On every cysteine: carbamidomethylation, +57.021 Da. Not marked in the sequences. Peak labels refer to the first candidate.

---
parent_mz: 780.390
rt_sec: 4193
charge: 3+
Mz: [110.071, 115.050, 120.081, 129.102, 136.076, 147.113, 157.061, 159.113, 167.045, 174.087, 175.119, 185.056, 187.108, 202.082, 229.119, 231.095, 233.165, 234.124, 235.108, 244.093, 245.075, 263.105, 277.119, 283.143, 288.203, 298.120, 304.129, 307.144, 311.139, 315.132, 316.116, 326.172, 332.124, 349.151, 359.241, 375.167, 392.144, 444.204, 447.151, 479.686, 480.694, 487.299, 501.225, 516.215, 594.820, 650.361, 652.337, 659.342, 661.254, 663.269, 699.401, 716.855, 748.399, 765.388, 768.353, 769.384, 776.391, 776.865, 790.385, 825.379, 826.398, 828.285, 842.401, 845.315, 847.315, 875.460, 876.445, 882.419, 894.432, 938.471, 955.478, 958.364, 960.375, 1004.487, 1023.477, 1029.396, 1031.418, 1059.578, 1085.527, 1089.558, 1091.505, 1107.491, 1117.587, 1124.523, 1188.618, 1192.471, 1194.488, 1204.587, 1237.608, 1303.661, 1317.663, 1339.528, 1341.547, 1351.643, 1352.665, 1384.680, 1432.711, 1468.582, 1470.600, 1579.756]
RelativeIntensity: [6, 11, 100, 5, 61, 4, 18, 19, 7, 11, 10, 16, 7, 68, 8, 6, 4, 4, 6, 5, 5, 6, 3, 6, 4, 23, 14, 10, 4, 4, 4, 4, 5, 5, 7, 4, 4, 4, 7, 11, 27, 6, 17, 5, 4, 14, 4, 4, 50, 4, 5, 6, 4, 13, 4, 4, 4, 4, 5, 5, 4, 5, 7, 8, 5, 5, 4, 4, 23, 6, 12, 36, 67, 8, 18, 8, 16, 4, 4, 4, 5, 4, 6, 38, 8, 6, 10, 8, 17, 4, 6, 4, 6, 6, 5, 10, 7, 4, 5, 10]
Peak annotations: 175.119 -> y1, 288.203 -> y2, 359.241 -> y3, 487.299 -> y4, 650.361 -> y5, 765.388 -> y6, 894.432 -> y7, 1023.477 -> y8, 1124.523 -> y9, 1237.608 -> y10, 1384.680 -> y11, 187.108 -> b2, 842.401 -> b8, 955.478 -> b9, 1107.491 -> y9-NH3, 283.143 -> b3-H2O, 825.379 -> b8-NH3, 1085.527 -> b10-NH3, 159.113 -> a2, 315.132 -> internal-NEA, 120.081 -> imm. F, 136.076 -> imm. Y
Match: SVNEALNNLFITEEDYQALR
Reliability: almost certain
Chemical formula: C102H159N27O36 | Monoisotopic mass: 2338.1441 Da | Intensity explained: 35% | Cleavages seen: 13 of 19 | Observed mass: 2338.148 Da

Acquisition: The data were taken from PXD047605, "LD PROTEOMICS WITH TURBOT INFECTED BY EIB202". In terms of species, the sample is from Scophthalmus maximus. Conditions of this sample: material: liver lipid droplets; time: 48 hours post-injection; treatment: PBS injection (control). The sample was digested using trypsin. The mass spectrometer used was Q Exactive HF, with HCD as the fragmentation method.